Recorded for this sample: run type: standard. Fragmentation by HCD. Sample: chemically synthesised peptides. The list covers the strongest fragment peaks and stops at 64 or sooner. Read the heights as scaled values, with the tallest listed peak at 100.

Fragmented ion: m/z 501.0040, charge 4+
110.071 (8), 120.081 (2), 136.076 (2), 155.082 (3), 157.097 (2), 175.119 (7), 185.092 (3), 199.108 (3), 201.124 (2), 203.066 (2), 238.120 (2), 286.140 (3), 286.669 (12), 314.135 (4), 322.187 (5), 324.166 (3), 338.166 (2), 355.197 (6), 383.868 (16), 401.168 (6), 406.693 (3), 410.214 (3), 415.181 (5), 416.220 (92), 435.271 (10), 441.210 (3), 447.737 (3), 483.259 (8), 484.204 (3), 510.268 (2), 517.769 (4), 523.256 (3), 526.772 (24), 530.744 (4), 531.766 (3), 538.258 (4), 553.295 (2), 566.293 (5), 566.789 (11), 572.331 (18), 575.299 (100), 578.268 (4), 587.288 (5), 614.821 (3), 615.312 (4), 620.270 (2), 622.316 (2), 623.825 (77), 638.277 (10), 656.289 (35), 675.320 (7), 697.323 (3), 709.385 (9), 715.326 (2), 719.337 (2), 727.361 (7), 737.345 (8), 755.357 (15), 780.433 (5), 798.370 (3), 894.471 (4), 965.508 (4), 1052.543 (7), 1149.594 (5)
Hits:
#1 TPTDSPGVPPSANAHHLFR (confidence 0.99)
Modifications: none | Explained intensity: 89% | Bonds covered: 14 of 18 | Order not shown by the fragments: T1-P2, T3-D4, S5-G7
Peaks accounted for:
175.119	y1
322.187	y2
435.271	y3
572.331	y4
286.669	y4++
709.385	y5
355.197	y5++
780.433	y6
894.471	y7
447.737	y7++
965.508	y8
483.259	y8++
1052.543	y9
526.772	y9++
1149.594	y10
575.299	y10++
383.868	y10+++
623.825	y11++
416.220	y11+++
199.108	b2
415.181	b4
656.289	b7
755.357	b8
517.769	y9-H2O++
566.293	y10-H2O++
566.789	y10-NH3++
614.821	y11-H2O++
615.312	y11-NH3++
484.204	b5-H2O
638.277	b7-H2O
737.345	b8-H2O
727.361	a8
155.082	int. PG
157.097	int. GV
185.092	int. SP
203.066	int. DS
314.135	int. PTD
401.168	int. PTDS
441.210	int. PSANA
578.268	int. PSANAH
110.071	Imm-H
120.081	Imm-F